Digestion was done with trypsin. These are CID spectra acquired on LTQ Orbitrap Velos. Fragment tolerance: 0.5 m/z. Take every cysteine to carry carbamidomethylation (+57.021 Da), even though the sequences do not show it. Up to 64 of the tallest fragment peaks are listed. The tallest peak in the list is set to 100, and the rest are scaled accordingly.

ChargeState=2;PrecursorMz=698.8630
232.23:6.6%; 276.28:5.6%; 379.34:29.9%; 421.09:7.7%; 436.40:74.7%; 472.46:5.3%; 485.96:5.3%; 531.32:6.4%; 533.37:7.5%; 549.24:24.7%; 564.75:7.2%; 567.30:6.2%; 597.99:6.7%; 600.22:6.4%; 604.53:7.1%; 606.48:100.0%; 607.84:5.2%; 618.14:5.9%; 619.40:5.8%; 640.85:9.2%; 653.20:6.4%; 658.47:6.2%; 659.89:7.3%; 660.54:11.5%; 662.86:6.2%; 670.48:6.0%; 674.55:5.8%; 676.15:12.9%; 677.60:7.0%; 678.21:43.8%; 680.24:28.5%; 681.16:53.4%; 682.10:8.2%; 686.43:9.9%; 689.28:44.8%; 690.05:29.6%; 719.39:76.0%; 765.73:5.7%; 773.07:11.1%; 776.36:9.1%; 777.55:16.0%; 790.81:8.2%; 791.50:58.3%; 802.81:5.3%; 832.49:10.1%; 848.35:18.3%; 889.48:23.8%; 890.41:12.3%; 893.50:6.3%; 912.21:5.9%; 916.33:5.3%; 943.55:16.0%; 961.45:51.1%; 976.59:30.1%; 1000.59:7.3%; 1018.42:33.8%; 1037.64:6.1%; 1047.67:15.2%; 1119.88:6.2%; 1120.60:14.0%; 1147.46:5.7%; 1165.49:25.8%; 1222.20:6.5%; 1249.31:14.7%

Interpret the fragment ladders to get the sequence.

Converting the precursor at m/z 698.8630 (2+) to neutral mass gives 1395.711 Da.

Series: y; read from: C-terminus; start: water plus a proton (19.018):
y2 232.23: +213.21 = perhaps G + R, or N + V (order unknown)
y3 379.34: +147.11 = F
y4 436.40: +57.06 = G
y5 549.24: +112.84 = L/I
y6 606.48: +57.24 = G
y7 719.39: +112.91 = L/I
y8 832.49: +113.10 = L/I
y9 889.48: +56.99 = G
y10 976.59: +87.11 = S
y11 1047.67: +71.08 = A
Mass difference, last y ion to MH+: 349.05 = perhaps W + Y (order unknown)

From a start of one proton (1.007), the b ions read from the N-terminal end:
b? 421.09: +420.08 = a stretch that the mass alone does not identify
b? 678.21: +257.12 = perhaps A + W, or C(+57.02) + P, or E + K/Q, or R + T (order unknown)
b? 791.50: +113.29 = L/I
b? 848.35: +56.85 = G
b? 961.45: +113.10 = L/I
b? 1018.42: +56.97 = G
b? 1165.49: +147.07 = F
The whole peptide (MH+ - H2O) lies 213.22 above the last b ion, matching perhaps G + R, or N + V (order unknown)

So far the sequence reads <gap 349.05>ASGLLGLGF<gap 213.21>, with masses in place of the unread parts. Mass does not tell L from I, so L stands for either.

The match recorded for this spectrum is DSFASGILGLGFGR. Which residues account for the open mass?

- DSF: calculated 349.127, observed 349.05
- GR: calculated 213.123, observed 213.21
Its calculated mass is 1395.715 Da, and the precursor gives 1395.711.

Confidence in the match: 99%
Ions assigned: 232.23 y2 +GR, 379.34 y3 +F, 436.40 y4 +G, 549.24 y5 +L, 606.48 y6 +G, 719.39 y7 +L, 832.49 y8 +I, 889.48 y9 +G, 976.59 y10 +S, 1047.67 y11 +A, 597.99 y12²⁺ +F, 421.09 b4, 678.21 b7 +SGI, 791.50 b8 +L, 848.35 b9 +G, 961.45 b10 +L, 1018.42 b11 +G, 1165.49 b12 +F, 531.32 y5-H2O, 943.55 b10-H2O, 1000.59 b11-H2O, 1147.46 b12-H2O, 890.41 y9 isotope